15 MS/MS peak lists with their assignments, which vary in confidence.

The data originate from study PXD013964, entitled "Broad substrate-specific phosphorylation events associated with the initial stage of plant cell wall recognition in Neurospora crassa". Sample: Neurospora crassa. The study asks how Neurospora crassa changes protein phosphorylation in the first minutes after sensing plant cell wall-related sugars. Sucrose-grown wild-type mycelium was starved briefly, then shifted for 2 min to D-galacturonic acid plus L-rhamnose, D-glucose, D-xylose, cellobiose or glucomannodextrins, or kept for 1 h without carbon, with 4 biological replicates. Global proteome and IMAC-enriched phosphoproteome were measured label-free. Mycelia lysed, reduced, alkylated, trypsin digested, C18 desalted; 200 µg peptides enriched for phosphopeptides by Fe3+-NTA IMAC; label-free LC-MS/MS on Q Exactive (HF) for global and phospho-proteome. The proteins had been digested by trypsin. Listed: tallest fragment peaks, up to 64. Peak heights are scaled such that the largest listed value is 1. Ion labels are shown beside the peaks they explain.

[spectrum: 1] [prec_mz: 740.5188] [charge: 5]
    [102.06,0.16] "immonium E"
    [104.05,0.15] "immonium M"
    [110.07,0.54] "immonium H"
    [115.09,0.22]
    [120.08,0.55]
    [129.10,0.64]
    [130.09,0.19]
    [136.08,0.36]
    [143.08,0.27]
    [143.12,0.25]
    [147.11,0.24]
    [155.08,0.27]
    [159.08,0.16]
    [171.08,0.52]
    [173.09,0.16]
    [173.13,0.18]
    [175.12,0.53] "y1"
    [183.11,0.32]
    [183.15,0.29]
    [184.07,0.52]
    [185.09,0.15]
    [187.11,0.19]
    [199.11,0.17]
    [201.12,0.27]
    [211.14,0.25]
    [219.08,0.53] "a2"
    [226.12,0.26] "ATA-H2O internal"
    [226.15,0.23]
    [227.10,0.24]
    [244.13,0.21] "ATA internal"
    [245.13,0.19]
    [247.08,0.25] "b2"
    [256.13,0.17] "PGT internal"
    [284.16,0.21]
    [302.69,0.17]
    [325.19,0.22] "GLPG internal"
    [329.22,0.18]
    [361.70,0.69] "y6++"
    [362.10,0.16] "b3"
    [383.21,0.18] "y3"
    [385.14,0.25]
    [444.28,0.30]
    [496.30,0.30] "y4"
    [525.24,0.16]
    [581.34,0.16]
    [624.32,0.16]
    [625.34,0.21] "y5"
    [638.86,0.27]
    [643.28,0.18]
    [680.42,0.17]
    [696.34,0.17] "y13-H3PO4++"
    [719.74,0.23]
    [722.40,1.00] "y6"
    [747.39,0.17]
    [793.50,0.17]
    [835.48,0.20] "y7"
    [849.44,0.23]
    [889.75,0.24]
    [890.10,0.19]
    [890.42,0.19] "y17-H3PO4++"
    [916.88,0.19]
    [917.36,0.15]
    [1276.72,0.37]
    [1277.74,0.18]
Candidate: DMDSATAAGLPGTSSGEQSGGGHHPGSMS[Phospho]DIPEIAHR picked at isotope +1 (0.45) or DMDSATAAGLPGTSSGEQSGGGHHPGS[Phospho]MSDIPEIAHR picked at isotope +1 (0.35) or none of these (0.20)
Too few site-determining ions to place the modification firmly.
Observed mass: 3697.558 Da (M+1 peak)

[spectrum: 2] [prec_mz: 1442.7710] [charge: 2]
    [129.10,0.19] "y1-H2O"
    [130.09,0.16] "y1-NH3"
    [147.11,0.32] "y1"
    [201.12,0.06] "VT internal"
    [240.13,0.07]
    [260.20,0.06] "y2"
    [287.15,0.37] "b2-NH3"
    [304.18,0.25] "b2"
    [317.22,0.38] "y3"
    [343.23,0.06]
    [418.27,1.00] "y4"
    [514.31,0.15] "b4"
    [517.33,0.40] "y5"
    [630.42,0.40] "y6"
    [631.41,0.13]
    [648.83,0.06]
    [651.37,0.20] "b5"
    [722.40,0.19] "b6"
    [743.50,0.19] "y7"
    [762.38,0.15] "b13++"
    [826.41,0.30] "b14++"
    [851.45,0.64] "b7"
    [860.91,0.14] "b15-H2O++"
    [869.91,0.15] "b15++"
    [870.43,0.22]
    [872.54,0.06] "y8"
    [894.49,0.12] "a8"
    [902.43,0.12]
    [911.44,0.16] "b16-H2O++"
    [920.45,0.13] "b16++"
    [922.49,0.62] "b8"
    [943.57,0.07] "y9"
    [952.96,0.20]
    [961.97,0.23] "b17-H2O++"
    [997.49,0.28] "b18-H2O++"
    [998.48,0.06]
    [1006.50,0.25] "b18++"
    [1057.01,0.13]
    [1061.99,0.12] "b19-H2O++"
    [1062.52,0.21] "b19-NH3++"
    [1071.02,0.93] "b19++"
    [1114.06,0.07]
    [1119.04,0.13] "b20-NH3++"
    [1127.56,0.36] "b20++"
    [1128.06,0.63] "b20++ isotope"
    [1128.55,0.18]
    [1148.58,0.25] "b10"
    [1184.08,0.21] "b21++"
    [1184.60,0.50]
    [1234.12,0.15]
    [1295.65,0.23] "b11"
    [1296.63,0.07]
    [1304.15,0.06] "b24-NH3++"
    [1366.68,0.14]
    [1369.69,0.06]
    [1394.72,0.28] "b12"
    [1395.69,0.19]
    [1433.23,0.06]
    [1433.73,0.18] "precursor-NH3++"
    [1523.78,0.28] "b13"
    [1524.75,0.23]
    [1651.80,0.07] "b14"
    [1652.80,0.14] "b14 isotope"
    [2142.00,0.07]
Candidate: FRPIHAEAPEFVEQSTTAEILVTGIK picked at isotope +1 (0.99)
Matched intensity: 81%
Observed mass: 2883.527 Da (M+1 peak)

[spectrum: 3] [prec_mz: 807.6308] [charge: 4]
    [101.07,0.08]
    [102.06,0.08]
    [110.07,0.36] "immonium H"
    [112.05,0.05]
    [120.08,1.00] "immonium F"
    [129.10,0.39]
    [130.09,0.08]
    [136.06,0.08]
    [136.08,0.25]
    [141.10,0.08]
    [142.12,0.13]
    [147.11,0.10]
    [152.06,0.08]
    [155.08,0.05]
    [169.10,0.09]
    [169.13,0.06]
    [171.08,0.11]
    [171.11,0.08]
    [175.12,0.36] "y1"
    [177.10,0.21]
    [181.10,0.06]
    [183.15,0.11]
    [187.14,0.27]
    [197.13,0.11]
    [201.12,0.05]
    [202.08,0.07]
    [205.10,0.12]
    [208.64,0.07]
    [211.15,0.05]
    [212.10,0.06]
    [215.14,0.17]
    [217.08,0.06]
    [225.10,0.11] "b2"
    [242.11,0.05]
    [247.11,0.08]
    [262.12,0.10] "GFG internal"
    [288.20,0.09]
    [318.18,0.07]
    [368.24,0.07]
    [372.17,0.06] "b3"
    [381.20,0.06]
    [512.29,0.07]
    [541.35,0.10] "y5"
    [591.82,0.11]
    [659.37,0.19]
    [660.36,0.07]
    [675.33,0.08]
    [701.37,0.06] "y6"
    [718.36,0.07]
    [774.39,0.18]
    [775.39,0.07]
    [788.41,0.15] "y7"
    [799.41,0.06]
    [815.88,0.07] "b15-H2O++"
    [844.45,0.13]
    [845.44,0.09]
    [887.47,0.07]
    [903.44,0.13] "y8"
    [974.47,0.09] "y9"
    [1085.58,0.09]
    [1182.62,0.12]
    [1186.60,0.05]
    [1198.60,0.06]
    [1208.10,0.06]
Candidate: HSFKPPARPTS[Phospho]GFGTITDSSTADSC[Carbamidomethyl]GPLVR picked at isotope +1 (0.15) or HSFKPPARPTSGFGTITDS[Phospho]STADSC[Carbamidomethyl]GPLVR picked at isotope +1 (0.15) or HSFKPPARPTSGFGTIT[Phospho]DSSTADSC[Carbamidomethyl]GPLVR picked at isotope +1 (0.15) or HSFKPPARPTSGFGTITDSS[Phospho]TADSC[Carbamidomethyl]GPLVR picked at isotope +1 (0.15) or none of these (0.40)
Too few site-determining ions to place the modification firmly.
Observed mass: 3226.494 Da (M+1 peak)
Likely also present: ITSNNGQPSDRPPHFQTS[Phospho]PPTLDFSHLR, charge 4, m/z 807.38; its peaks: 215.14: b2, 288.20: y2, 512.29: y4, 659.37: y5, 774.39: y6, 887.47: y7, 1085.58: y9, 1182.62: y10

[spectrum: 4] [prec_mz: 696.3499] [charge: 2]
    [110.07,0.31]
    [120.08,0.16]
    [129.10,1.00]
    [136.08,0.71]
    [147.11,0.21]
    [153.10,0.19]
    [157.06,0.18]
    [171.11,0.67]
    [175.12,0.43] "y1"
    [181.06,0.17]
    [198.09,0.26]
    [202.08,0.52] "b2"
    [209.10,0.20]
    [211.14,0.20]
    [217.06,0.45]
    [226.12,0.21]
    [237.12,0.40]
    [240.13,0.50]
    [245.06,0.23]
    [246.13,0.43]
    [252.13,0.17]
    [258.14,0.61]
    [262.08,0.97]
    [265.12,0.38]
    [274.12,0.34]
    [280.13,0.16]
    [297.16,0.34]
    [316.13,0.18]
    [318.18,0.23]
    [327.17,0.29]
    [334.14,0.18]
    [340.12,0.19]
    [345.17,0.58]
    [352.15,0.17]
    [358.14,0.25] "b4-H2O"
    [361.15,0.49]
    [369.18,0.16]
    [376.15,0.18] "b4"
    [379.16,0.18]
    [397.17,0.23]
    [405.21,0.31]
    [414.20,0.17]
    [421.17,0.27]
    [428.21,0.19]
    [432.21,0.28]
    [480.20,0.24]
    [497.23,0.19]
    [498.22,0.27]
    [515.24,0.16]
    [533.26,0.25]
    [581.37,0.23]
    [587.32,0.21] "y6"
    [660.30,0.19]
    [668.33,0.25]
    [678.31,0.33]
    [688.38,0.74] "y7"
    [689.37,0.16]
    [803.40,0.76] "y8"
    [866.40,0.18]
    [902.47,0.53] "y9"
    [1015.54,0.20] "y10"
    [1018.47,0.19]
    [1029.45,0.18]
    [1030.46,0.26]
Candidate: SNSSLVDTGGAINR picked at isotope +1 (0.99)
Matched intensity: 19%
Observed mass: 1390.685 Da (M+1 peak)

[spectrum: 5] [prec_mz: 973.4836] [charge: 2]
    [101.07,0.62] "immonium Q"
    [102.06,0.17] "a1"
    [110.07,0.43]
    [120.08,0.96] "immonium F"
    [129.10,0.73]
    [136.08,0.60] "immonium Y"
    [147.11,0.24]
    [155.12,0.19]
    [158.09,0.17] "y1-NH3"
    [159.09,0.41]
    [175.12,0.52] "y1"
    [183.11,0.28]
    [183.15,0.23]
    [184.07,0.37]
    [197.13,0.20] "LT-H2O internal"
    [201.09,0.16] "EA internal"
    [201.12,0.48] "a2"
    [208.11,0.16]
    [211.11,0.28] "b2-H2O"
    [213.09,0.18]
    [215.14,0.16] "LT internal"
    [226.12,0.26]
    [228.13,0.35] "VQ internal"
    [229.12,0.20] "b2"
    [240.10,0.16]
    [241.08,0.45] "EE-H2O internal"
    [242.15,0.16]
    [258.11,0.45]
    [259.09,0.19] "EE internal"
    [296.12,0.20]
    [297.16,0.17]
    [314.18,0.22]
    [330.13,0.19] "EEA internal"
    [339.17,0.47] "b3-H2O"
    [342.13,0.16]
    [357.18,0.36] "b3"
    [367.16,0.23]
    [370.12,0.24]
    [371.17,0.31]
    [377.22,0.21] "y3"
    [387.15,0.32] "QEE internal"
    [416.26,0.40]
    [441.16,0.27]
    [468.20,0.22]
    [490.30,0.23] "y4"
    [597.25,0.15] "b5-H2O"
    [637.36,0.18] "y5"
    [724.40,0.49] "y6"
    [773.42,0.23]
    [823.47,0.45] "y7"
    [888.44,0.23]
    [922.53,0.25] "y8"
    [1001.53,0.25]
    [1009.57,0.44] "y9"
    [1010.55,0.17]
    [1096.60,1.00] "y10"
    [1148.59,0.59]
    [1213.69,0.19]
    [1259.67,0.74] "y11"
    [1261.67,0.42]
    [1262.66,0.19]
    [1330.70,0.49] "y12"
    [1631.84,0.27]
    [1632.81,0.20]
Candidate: EVQEEAYSSVVSFLTTR picked at isotope +1 (0.99)
Matched intensity: 55%
Observed mass: 1944.953 Da (M+1 peak)

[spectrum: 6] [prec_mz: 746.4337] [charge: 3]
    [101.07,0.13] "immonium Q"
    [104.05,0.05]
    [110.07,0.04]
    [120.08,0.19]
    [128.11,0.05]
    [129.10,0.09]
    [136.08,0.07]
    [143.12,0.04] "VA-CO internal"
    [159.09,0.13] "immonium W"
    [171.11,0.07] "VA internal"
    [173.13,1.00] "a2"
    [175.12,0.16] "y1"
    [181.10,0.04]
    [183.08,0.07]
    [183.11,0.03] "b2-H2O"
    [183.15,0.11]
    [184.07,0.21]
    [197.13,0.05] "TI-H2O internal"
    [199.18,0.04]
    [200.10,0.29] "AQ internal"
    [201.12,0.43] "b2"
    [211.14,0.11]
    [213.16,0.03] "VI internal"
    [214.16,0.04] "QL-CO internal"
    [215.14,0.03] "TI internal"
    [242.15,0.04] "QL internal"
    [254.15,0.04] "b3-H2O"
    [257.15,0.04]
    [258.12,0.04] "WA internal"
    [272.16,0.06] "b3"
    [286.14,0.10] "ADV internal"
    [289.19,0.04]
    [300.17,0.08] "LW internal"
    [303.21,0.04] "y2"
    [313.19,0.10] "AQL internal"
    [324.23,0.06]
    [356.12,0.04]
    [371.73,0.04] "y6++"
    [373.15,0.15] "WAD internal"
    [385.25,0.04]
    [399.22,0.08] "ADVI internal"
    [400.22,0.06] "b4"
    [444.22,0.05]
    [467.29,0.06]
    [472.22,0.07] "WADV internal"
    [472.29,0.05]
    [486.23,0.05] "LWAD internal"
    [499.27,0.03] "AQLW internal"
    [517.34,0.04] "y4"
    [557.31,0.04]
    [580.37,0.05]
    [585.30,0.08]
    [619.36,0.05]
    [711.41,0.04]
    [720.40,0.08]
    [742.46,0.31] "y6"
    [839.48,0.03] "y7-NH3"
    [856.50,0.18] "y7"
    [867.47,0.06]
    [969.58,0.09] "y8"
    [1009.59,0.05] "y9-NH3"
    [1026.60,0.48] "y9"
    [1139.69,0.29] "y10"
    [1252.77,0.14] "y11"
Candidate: TVAQLWADVILGLNPQTIKR picked at isotope +1 (0.99)
Matched intensity: 73%
Observed mass: 2236.279 Da (M+1 peak)

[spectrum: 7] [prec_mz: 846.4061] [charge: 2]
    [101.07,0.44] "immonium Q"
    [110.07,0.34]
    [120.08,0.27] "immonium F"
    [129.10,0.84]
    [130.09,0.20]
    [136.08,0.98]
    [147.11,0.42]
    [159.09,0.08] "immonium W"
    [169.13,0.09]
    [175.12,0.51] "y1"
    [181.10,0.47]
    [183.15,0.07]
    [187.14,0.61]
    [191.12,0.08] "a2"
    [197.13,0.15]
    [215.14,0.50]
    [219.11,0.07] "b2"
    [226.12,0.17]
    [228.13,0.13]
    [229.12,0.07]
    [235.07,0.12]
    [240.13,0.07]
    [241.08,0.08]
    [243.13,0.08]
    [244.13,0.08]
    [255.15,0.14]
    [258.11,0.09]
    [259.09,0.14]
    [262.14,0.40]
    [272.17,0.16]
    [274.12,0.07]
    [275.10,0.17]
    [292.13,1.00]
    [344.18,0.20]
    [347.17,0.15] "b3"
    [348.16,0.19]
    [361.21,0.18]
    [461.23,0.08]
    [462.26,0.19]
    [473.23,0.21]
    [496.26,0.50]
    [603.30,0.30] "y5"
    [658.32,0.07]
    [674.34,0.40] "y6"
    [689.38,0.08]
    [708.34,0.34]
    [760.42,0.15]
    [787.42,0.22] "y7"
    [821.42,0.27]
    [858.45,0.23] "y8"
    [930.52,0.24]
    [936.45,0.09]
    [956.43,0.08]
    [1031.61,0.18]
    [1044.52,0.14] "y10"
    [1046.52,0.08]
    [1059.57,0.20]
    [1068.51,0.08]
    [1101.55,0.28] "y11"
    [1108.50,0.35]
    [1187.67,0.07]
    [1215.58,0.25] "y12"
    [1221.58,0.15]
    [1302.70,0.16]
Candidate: FAQENGGEALAGGWQR picked at isotope +1 (0.99)
Matched intensity: 23%
Observed mass: 1690.798 Da (M+1 peak)

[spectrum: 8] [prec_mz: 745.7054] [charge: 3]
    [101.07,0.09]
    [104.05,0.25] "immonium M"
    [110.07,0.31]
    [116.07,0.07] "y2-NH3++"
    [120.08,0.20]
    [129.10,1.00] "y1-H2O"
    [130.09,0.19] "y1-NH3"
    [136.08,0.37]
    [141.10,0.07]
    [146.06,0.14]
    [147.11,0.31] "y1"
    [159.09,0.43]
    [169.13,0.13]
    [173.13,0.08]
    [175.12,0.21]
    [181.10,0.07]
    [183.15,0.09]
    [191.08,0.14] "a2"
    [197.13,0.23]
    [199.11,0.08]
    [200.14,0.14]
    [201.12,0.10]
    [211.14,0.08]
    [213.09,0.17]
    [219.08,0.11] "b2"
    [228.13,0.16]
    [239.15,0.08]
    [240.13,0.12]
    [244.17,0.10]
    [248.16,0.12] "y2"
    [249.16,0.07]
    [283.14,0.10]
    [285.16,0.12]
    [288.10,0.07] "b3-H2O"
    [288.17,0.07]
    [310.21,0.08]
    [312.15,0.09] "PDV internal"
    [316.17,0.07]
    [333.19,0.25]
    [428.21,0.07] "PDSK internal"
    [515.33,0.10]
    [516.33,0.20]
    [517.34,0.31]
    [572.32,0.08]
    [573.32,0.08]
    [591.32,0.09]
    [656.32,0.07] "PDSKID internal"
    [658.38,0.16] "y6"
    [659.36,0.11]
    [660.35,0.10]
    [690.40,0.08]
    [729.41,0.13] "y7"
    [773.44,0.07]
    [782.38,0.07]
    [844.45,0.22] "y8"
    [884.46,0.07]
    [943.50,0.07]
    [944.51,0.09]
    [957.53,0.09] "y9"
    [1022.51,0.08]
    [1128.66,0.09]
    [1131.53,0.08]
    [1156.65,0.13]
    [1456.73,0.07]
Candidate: MSSSDPDSKIDLLDAPDVVTK picked at isotope +2 (0.90)
Matched intensity: 33%
Observed mass: 2234.094 Da (M+2 peak)

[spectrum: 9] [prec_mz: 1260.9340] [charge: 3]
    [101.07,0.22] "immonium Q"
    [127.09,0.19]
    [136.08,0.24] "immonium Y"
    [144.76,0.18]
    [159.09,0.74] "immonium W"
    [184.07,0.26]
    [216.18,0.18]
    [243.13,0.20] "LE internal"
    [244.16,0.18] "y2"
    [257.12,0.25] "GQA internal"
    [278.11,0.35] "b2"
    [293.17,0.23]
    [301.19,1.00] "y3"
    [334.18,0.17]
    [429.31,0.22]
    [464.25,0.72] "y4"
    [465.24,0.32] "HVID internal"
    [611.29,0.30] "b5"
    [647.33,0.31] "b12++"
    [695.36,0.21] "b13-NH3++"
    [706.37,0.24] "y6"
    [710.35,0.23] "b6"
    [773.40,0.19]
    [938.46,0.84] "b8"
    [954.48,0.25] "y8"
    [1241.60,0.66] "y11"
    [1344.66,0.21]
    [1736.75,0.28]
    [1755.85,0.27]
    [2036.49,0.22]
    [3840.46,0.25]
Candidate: YNPVHVIDVGQALEQMLWDDNTASETFELYGPK picked at isotope +1 (0.80) or YNPVHVIDVGQALEQMLWDDN[Deamidated]TASETFELYGPK (0.05) or none of these (0.15)
A deamidated peptide is hard to tell from a heavier isotope of the unmodified one.
Observed mass: 3779.780 Da (M+1 peak)

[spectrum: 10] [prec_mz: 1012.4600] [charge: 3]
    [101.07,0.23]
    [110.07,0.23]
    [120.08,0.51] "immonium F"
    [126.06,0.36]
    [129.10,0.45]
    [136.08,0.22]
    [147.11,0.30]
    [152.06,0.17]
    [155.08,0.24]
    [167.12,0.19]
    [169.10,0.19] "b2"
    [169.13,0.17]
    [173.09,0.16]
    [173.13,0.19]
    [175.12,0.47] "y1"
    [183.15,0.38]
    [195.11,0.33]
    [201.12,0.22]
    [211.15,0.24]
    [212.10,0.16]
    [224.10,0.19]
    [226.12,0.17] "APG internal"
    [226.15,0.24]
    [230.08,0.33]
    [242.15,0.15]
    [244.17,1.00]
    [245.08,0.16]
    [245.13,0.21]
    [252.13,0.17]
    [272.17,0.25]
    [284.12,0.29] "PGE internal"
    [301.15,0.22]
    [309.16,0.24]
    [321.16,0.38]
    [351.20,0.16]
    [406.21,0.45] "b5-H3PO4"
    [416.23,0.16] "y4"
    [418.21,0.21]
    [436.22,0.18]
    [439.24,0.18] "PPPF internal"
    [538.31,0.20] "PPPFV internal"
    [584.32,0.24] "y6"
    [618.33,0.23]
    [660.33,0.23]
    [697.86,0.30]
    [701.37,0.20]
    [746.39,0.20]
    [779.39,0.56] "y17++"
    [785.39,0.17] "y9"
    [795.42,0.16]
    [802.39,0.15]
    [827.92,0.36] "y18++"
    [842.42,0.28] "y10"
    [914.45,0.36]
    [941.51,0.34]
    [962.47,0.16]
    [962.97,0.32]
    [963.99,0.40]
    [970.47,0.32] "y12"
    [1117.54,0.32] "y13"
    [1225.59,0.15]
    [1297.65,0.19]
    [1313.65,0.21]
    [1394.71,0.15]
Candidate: APS[Phospho]PAPGEGTGT[Phospho]PVPPPFVFGAGGGSPAPSGR picked at isotope +2 (0.75) or APS[Phospho]PAPGEGT[Phospho]GTPVPPPFVFGAGGGSPAPSGR picked at isotope +2 (0.10) or none of these (0.15)
Too few site-determining ions to place the modification firmly.
Observed mass: 3034.358 Da (M+2 peak)

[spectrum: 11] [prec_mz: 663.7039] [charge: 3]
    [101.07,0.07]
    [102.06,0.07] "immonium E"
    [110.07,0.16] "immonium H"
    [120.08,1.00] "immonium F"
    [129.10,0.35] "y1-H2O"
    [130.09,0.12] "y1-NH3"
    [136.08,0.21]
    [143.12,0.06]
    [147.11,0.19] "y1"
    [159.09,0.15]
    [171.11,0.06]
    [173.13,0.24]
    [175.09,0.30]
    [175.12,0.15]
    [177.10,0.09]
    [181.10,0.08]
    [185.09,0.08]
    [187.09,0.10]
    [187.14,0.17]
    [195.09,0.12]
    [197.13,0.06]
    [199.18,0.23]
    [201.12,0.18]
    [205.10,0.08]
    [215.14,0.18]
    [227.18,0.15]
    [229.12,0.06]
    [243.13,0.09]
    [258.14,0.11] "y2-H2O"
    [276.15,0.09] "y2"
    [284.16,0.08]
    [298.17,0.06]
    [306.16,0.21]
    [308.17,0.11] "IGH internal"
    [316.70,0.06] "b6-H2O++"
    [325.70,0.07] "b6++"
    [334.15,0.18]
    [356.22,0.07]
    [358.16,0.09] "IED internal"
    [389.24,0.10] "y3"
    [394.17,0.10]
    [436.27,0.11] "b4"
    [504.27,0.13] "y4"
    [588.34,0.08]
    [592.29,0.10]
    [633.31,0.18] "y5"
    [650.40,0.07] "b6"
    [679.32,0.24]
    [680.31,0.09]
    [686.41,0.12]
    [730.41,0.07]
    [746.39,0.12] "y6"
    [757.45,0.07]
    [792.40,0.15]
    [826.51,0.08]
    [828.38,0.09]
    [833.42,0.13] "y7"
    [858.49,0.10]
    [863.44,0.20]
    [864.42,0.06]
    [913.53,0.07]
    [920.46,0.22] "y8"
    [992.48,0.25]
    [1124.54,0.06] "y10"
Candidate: KIGHITLTGFSSIEDLEK picked at isotope +1 (0.90)
Matched intensity: 40%
Observed mass: 1988.090 Da (M+1 peak)

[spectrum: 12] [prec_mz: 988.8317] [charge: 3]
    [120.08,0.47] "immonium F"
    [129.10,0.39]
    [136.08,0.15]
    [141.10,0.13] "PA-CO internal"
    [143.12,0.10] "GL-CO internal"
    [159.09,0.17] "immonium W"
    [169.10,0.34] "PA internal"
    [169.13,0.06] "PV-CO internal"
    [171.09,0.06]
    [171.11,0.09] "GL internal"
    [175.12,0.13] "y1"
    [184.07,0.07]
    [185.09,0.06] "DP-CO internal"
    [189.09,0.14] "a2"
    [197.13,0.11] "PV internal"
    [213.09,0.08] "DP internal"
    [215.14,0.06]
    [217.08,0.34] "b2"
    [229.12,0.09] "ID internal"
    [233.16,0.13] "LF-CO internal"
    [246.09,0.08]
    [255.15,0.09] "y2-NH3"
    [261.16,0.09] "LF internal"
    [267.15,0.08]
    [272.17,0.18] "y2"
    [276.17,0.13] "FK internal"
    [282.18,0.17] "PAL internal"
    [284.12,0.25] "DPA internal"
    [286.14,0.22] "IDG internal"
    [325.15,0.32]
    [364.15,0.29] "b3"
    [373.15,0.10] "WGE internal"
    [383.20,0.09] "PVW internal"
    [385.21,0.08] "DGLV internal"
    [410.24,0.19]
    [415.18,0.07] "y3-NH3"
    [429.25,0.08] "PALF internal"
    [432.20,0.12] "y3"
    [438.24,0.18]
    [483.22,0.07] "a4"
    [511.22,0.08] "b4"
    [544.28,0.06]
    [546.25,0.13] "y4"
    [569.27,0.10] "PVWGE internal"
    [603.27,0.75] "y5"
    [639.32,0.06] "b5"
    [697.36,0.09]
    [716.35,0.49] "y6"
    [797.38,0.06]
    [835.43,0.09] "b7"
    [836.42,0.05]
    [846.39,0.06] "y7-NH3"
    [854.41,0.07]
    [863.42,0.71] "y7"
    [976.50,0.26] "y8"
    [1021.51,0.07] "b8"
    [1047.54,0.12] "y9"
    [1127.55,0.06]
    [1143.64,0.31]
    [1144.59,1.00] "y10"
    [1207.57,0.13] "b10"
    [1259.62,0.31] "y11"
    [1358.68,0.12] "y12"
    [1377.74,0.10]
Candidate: SEFFKPVWGEIDGLVDPALFIGNC[Carbamidomethyl]PR picked at isotope +1 (0.99)
Matched intensity: 79%
Observed mass: 2963.473 Da (M+1 peak)

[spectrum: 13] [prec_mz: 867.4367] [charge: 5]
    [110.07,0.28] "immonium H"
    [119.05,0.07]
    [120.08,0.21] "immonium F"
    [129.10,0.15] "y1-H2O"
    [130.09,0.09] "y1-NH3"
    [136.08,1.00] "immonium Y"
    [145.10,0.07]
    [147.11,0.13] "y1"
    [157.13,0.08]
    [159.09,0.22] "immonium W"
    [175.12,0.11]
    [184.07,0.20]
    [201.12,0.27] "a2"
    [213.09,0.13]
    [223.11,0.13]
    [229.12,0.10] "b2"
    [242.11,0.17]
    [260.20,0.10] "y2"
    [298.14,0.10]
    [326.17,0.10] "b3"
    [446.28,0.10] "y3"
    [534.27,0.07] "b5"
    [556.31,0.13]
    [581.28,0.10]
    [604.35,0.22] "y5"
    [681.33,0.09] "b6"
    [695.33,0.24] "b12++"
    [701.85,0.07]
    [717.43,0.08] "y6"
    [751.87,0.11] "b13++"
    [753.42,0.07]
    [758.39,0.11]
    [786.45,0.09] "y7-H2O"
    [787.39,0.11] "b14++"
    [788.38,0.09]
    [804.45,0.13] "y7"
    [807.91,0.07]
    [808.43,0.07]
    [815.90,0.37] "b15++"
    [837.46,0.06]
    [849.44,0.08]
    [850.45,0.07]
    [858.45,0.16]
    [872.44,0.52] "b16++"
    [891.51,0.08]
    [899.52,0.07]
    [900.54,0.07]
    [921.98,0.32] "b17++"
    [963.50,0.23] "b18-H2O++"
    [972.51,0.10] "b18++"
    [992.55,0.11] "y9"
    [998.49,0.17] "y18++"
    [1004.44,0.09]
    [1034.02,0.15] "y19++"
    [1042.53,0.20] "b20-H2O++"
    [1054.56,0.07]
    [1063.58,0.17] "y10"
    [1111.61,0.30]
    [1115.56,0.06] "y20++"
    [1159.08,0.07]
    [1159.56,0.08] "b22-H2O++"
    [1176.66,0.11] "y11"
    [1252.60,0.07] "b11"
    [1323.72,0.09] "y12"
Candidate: DLPAHFESNQIHIAGLVTASYAGEDFSHFLATSSLGTWLK picked at isotope +2 (0.99)
Matched intensity: 70%
Observed mass: 4332.147 Da (M+2 peak)

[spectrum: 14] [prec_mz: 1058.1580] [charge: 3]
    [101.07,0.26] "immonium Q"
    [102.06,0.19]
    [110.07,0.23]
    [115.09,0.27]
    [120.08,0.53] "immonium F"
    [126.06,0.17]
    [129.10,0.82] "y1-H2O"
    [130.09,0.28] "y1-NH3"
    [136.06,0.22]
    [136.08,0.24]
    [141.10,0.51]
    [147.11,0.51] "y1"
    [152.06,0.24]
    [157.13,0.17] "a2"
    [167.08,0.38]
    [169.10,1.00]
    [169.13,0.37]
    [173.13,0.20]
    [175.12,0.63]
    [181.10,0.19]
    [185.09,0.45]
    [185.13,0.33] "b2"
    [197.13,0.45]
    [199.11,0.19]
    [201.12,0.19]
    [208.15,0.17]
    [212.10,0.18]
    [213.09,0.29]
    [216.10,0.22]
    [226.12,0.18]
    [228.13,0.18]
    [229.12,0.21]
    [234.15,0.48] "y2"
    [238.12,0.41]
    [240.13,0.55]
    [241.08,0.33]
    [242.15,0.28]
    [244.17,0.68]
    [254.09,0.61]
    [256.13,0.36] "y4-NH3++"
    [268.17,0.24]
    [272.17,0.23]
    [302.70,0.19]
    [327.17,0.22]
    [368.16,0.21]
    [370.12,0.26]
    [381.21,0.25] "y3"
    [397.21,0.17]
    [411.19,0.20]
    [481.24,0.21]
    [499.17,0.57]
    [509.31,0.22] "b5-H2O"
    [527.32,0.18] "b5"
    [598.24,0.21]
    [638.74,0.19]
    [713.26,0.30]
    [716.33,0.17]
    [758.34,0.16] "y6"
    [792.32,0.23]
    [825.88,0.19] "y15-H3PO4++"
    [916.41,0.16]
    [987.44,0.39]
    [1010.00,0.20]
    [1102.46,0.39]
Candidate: IAIQTLQNTNPSAAPAAQNNLS[Phospho]DDDFFSK picked at isotope +1 (0.70) or IAIQTLQN[Deamidated]TNPSAAPAAQNNLS[Phospho]DDDFFSK (0.05) or IAIQTLQNTN[Deamidated]PSAAPAAQNNLS[Phospho]DDDFFSK (0.05) or none of these (0.20)
A deamidated peptide is hard to tell from a heavier isotope of the unmodified one.
Observed mass: 3171.452 Da (M+1 peak)

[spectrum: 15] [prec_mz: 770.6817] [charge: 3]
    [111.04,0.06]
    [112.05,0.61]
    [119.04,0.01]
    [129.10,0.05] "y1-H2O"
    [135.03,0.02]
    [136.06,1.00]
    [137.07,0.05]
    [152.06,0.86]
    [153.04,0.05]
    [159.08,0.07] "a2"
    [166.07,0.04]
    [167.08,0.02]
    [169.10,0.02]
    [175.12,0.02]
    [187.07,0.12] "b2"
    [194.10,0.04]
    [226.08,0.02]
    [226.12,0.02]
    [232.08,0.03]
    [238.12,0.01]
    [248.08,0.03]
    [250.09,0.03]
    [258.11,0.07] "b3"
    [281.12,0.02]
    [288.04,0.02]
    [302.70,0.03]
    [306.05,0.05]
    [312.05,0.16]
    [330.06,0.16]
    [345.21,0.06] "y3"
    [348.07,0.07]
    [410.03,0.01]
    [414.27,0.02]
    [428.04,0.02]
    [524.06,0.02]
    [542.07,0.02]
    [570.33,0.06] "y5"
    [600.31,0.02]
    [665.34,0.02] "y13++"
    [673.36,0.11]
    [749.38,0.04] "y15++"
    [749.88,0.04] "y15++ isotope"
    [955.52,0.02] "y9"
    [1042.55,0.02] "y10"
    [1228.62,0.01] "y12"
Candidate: DAAASGTAS[Phospho]PATGESGEAKPQPTK picked at isotope +1 (0.60) or DAAAS[Phospho]GTASPATGESGEAKPQPTK picked at isotope +1 (0.25) or DAAASGT[Phospho]ASPATGESGEAKPQPTK picked at isotope +1 (0.05)
Too few site-determining ions to place the modification firmly.
Observed mass: 2309.023 Da (M+1 peak)